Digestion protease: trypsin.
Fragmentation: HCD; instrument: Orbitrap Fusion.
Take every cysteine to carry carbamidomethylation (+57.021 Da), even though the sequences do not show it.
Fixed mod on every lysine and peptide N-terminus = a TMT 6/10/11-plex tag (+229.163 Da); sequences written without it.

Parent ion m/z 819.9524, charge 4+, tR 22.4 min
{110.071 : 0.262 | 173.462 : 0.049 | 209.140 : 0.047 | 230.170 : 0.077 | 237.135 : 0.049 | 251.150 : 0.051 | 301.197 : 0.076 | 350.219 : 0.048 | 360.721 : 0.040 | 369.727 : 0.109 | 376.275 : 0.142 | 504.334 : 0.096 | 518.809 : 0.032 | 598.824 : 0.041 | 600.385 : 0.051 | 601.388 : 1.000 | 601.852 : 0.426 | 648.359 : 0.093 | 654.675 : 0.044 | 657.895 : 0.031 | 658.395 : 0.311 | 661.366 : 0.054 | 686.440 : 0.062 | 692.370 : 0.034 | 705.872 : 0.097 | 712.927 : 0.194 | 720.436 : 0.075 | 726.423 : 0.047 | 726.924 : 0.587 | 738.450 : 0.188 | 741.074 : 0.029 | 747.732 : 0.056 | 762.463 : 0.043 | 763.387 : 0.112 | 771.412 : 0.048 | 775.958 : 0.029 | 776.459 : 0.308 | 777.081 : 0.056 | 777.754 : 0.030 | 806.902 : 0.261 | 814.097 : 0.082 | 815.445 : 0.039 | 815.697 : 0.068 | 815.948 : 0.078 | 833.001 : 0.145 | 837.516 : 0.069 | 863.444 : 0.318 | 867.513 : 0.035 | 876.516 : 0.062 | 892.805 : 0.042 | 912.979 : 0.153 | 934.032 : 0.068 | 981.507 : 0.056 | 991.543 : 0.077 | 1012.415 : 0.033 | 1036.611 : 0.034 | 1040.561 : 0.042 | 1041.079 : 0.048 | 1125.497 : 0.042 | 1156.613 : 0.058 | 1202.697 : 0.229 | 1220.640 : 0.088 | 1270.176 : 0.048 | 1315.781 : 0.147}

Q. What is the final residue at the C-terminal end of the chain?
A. The residue is lysine (K).

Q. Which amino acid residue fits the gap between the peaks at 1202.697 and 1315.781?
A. Subtraction gives 113.084, which matches the residue mass of leucine or isoleucine (L/I) (113.084).

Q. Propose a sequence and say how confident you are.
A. KLQCVDLHVISN(deam)DVCAQVHPQK (almost certain)

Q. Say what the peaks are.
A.
- 110.071: imm. H
- 209.140: int HV-CO
- 230.170: intact tag
- 237.135: int HV
- 251.150: int LH
- 301.197: y3^2+
- 350.219: int LHV
- 369.727: y4^2+
- 376.275: y1
- 504.334: y2
- 518.809: y7^2+
- 598.824: y8^2+
- 601.388: y3
- 601.852: b6^2+
- 648.359: y9^2+
- 654.675: y15^3+
- 658.395: b7^2+
- 661.366: b13^3+
- 692.370: y16^3+
- 705.872: y10^2+
- 720.436: y4-H2O
- 726.924: b8^2+
- 738.450: y4
- 747.732: b15^3+
- 763.387: y11^2+
- 771.412: b16^3+
- 776.459: b9^2+
- 806.902: y12^2+
- 814.097: b17^3+
- 815.445: precursor-H2O^4+
- 815.697: precursor-NH3^4+
- 815.948: precursor-NH3^4+ iso1
- 833.001: b10^2+
- 837.516: y5
- 863.444: y13^2+
- 867.513: b11-H2O^2+
- 876.516: b11^2+
- 892.805: b19^3+
- 912.979: y14^2+
- 934.032: b12^2+
- 981.507: y15^2+
- 991.543: b13^2+
- 1036.611: y7
- 1041.079: b14^2+
- 1156.613: b16^2+
- 1202.697: b6
- 1220.640: b17^2+
- 1270.176: b18^2+
- 1315.781: b7

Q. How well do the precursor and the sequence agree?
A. Using the theoretical m/z of 819.9505, one obtains an error of +2.4 ppm.

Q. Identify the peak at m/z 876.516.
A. Assignment for m/z 876.516: b11^2+, i.e. the first 11 residues (KLQCVDLHVIS), charge 2+.